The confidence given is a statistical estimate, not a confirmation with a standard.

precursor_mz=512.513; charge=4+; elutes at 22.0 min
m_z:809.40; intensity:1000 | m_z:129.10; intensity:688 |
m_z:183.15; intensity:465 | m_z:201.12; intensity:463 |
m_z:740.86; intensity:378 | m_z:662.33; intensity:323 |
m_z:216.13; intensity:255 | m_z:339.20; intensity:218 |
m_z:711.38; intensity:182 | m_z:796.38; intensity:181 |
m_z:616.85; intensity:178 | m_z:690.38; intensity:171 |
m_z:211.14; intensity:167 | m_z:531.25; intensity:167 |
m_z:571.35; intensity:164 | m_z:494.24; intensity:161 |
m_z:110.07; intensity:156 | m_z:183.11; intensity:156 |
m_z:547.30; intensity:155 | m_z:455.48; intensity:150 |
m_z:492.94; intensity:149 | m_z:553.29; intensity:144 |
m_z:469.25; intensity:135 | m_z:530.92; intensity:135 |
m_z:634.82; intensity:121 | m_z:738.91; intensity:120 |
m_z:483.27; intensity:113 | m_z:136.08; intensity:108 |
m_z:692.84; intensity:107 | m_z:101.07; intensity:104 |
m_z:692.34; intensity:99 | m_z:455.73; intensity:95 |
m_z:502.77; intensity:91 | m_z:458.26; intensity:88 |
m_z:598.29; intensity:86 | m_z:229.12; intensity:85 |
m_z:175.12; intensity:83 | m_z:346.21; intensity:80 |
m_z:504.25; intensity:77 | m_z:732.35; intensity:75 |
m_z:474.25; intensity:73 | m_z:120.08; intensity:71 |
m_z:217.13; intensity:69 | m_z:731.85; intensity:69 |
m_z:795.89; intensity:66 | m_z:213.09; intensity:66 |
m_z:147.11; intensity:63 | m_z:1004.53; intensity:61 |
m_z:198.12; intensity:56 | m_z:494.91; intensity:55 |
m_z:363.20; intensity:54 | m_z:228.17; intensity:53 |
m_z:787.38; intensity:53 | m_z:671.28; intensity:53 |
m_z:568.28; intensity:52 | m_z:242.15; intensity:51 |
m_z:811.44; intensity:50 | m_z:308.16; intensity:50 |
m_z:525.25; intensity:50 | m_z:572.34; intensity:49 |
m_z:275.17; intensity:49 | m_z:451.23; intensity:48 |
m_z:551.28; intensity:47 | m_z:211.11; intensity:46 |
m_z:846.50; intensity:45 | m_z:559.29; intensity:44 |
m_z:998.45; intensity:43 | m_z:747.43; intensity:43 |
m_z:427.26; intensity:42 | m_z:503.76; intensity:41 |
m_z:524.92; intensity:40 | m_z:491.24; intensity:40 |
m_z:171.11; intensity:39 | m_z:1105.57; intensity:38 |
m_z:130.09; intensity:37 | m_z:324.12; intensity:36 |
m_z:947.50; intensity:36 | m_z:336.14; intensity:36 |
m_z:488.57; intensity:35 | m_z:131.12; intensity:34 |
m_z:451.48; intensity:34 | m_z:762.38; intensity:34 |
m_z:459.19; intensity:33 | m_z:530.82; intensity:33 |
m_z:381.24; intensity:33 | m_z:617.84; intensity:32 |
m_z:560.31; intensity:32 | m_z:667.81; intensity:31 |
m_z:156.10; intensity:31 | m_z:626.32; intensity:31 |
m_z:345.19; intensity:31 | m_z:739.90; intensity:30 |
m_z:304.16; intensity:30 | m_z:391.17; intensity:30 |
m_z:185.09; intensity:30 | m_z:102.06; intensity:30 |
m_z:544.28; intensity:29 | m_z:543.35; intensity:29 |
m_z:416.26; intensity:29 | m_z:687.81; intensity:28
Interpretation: EVPIQPDYTGHVLDHAGAK [very strong]
Mods: none
Molecular formula: C91H139N25O29
Intensity explained: 44%
Bonds covered: 13 of 18
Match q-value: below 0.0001
Observed mass: 2046.023 Da
Residues the ladder does not order: E1-V2, P3-Q5, H11-V12, G17-A18
Marked peaks: y1+ = 147.11, y3+ = 275.17, y4+ = 346.21, y5+ = 483.27, y6+ = 598.29, y7+ = 711.38, y9+ = 947.50, y9++ = 474.25, y10+ = 1004.53, y10++ = 502.77, y11+ = 1105.57, y11++ = 553.29, y12++ = 634.82, y13++ = 692.34, y14++ = 740.86, y14+++ = 494.24, y17++++ = 455.48, b2+ = 229.12, y1-H2O+ = 129.10, y1-NH3+ = 130.09, y11-H2O++ = 544.28, y14-H2O++ = 731.85, y14-NH3++ = 732.35, y15-H2O++ = 795.89, y15-NH3++ = 796.38, b2-H2O+ = 211.11, b3-H2O+ = 308.16, a1+ = 102.06, a2+ = 201.12, int(PIQ) = 339.20, int(PIQPD) = 551.28, int(PDYTGH) = 671.28, imm Q = 101.07, imm H = 110.07, imm Y = 136.08, y17++++ iso1 = 455.73, y13++ iso1 = 692.84

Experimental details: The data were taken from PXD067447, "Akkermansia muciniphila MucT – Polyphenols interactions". Species sampled: Akkermansia muciniphila ATCC BAA-835. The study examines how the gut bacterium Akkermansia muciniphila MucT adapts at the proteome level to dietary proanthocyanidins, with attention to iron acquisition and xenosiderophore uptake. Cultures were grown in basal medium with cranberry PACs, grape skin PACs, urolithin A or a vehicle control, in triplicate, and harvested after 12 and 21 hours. Experimental condition: strain: MucT (ATCC BAA-835); material: cells; medium: basal medium; treatment: vehicle control; time: 21 h. Proteolytic enzyme: trypsin. The measurements used Orbitrap Exploris 480 as the mass spectrometer and HCD for fragmentation.